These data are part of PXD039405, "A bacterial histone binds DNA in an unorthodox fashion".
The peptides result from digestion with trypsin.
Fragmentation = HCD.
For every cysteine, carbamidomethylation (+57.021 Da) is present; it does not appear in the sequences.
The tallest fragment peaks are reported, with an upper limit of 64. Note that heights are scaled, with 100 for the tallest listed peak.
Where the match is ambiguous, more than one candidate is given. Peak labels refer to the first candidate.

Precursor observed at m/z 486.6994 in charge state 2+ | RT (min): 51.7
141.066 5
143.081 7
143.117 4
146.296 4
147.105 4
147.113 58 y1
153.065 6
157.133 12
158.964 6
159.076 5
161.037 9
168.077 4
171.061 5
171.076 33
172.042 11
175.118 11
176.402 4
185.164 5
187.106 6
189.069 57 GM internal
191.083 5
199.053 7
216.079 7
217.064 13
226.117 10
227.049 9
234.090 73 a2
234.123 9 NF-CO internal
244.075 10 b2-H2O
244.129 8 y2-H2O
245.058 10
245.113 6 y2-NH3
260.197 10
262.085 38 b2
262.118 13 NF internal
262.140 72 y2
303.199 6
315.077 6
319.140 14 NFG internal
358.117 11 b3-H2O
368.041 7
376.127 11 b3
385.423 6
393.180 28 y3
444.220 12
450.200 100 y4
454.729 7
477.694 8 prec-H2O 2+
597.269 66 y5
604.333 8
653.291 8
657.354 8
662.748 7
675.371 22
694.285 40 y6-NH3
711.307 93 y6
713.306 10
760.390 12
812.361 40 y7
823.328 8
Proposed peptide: CTNFGMDK, very strong, 99%
PTMs: only the fixed ones; Elemental formula: C39H61N11O14S2; Theoretical neutral mass: 971.3841 Da; Precursor mass error: +0.2 ppm; Cleavages seen: 7 of 7; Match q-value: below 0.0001; Order taken from the database: none